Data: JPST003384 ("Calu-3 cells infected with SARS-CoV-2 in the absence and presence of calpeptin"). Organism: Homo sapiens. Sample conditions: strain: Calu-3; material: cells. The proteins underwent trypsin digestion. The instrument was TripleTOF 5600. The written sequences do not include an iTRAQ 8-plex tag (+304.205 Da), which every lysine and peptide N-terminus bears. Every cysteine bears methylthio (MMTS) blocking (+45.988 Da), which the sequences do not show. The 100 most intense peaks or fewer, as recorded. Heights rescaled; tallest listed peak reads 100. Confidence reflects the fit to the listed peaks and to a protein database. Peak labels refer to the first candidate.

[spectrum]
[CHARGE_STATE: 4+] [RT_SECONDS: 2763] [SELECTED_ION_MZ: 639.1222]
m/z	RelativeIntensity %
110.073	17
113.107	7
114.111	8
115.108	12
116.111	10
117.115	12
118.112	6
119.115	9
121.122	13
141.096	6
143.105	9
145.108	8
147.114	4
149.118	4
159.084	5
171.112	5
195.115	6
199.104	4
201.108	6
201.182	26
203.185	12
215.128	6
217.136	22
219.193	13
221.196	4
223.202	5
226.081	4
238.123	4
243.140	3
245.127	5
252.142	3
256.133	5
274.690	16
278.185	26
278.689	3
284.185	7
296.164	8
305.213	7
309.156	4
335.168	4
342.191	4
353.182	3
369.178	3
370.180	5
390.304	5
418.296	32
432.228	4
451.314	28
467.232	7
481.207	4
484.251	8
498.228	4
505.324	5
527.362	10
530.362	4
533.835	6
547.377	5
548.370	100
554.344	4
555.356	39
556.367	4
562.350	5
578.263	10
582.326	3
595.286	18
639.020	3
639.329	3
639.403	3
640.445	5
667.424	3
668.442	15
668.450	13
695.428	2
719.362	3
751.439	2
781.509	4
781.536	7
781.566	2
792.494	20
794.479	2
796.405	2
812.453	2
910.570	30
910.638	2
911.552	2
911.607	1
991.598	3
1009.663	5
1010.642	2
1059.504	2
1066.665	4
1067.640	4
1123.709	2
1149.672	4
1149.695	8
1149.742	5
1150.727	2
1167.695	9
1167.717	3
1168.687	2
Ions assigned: 110.073 [immonium H], 113.107 [reporter ion], 114.111 [reporter ion], 115.108 [reporter ion], 116.111 [reporter ion], 117.115 [reporter ion], 118.112 [reporter ion], 119.115 [reporter ion], 121.122 [reporter ion], 195.115 [int. PP], 217.136 [int. PF-28], 245.127 [int. PF], 274.690 [y2^2+], 278.185 [b2^2+], 278.689 [b2^2+ isotope], 296.164 [int. TPP], 305.213 [whole tag], 353.182 [int. GTPP], 390.304 [a1], 418.296 [b1], 451.314 [y1], 505.324 [b6^2+], 527.362 [a2], 530.362 [y2-18], 533.835 [b7^2+], 548.370 [y2], 555.356 [b2], 595.286 [int. PPTGNQ], 668.442 [b3], 695.428 [y3], 751.439 [b12-18^2+], 781.536 [b4], 792.494 [y4], 910.570 [b5], 1066.665 [b7], 1149.695 [b8-18], 1167.695 [b8]
Suggested sequence: LHIIEVGTPPTGNQPFPK, secure
Modifications: only the fixed ones
Error: +0.8 ppm
Bonds covered: 12 of 17
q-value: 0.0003
From protein: Clathrin heavy chain 1 (CLTC, Q00610)
Protein positions: 228-245
Taxon: Homo sapiens
Measured neutral mass: 2552.460 Da